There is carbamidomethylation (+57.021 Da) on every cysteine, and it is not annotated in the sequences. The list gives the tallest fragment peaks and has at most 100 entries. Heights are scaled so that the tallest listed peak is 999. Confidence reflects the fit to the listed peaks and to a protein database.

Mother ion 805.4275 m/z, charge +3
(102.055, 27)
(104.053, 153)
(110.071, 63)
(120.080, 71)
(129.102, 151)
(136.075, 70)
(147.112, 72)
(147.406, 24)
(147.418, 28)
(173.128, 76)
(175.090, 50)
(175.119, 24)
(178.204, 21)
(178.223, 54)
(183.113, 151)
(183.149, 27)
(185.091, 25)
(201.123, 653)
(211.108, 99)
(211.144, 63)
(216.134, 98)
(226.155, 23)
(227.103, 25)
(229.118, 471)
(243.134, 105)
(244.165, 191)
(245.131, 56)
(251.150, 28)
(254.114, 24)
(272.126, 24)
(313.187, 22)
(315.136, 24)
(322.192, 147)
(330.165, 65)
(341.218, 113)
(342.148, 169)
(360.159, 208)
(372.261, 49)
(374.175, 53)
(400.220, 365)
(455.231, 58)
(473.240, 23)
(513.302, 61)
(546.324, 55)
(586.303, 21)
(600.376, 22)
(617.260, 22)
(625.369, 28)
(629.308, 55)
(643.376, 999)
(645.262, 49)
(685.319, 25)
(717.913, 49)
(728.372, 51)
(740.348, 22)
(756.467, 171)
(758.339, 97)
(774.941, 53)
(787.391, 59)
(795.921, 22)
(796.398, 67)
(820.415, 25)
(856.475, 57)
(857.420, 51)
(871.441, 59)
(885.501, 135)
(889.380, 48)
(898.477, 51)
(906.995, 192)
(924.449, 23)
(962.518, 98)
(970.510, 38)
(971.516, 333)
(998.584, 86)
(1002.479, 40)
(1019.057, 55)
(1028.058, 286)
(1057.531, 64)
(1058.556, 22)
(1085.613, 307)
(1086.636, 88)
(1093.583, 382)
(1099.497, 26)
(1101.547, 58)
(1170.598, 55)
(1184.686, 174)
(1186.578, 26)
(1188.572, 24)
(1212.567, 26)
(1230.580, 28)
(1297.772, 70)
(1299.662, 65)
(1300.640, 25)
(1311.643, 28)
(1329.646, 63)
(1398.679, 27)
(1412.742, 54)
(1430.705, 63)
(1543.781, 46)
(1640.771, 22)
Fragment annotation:
643.376	y6
201.123	a2
229.118	b2
1093.583	y19^2
400.220	internal PSSK
971.516	y17^2
1085.613	y10
1028.058	y18^2
360.159	b3
906.995	y16^2
244.165	y2
1184.686	y11
756.467	y7
342.148	b3-H2O
104.053	imm M
129.102	y1-H2O
322.192	y6^2
885.501	y8
243.134	internal LE
211.108	b2-H2O
962.518	y17-H2O^2
216.134	internal SK
998.584	y9
147.112	y1
136.075	imm Y
1297.772	y12
330.165	internal SLE
110.071	imm H
211.144	internal IP
1329.646	b11
455.231	b4-H2O
856.475	y15^2
245.131	internal ML
546.324	y5
1019.057	y18-H2O^2
774.941	y14^2
374.175	internal MLE
898.477	y16-NH3^2
372.261	y3
717.913	y13^2
625.369	y6-H2O
1311.643	b11-H2O
1230.580	b10
251.150	internal HL
102.055	a1
1398.679	b12-H2O
183.149	internal IP-CO
1212.567	b10-H2O
185.091	internal PS
685.319	b6-H2O
254.114	internal PSS-H2O
272.126	internal PSS
226.155	y2-H2O
473.240	b4
313.187	y6-H2O^2
Candidate sequences:
1. EVMLETYNHLVSLEIPSSKPK [99%]
Formula: C108H176N26O34S; Calculated mass: 2413.2563 Da; Precursor mass error: +1.8 ppm; Bond coverage: 18 of 20; Measured neutral mass: 2413.261 Da; Residues the ladder does not order: E1-V2

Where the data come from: Sample conditions: run type: standard; material: synthetic tryptic peptide pool. The peptide ions were fragmented by HCD; the mass spectrometer was Orbitrap Fusion ETD. Origin: chemical peptide synthesis.